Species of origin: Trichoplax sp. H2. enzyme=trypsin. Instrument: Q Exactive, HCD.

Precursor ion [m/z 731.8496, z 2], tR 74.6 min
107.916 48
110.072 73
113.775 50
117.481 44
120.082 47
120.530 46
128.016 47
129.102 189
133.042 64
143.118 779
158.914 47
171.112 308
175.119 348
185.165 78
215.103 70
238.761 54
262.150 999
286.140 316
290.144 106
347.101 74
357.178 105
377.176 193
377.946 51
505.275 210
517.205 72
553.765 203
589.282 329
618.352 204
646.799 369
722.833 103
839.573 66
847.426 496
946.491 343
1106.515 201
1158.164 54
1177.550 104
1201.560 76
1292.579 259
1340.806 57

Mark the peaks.
immonium C(cam): 133.042
a2: 143.118
b2: 171.112
y1: 175.119
internal VD: 215.103
y2: 262.150
b3: 286.140
internal DAC[+57.0215]: 347.101
b4: 357.178
y3: 377.176
y4: 505.275
b5: 517.205
y9^2+: 553.765
y10^2+: 589.282
y5: 618.352
y11^2+: 646.799
p-H2O^2+: 722.833
y7: 847.426
y8: 946.491
y9: 1106.515
y10: 1177.550
b11: 1201.560
y11: 1292.579

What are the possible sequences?
- AVDAC[+57.0215]VNDLKDSR - very high, 99%

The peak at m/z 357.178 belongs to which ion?
The peak at m/z 357.178 is assigned to b4, which represents the first 4 residues (AVDA), charge 1+.